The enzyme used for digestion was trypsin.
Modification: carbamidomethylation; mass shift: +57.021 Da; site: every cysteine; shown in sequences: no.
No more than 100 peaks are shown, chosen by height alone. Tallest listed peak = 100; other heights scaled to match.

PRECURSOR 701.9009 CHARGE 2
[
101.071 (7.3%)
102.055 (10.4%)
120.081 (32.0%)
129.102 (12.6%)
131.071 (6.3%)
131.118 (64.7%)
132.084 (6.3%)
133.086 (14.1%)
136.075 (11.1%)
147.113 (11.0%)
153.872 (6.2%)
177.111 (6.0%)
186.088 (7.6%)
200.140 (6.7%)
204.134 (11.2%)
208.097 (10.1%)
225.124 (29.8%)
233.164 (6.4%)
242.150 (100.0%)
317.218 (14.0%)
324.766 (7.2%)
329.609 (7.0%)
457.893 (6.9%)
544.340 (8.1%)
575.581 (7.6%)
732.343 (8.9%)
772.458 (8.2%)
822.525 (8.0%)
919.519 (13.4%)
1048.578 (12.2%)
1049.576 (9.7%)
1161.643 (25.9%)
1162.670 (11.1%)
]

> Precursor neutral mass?
The neutral mass is 1401.787 Da, from (m/z − 1.00728) × 2.

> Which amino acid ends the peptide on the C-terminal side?
The residue is lysine (K).

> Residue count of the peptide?
12 amino acid residues.

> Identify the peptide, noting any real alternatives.
1. LQIEFDLNLLGK (confident)

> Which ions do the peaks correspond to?
101.071 -> imm. Q; 102.055 -> imm. E; 120.081 -> imm. F; 129.102 -> y1-H2O; 147.113 -> y1; 204.134 -> y2; 225.124 -> b2-NH3; 242.150 -> b2; 317.218 -> y3; 544.340 -> y5; 772.458 -> y7; 919.519 -> y8; 1048.578 -> y9; 1049.576 -> y9 M+1; 1161.643 -> y10

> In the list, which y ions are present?
y1, y2, y3, y5, y7, y8, y9 and y10.

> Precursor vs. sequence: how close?
The m/z calculates to 701.9007, so the error is +0.3 ppm.

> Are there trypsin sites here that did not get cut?
None present.

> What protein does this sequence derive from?
Ferrochelatase (HPATCC43504_01191, A0AAD1DBQ7, Helicobacter pylori), residues 210 to 221 (other genes whose proteins hold it: 19).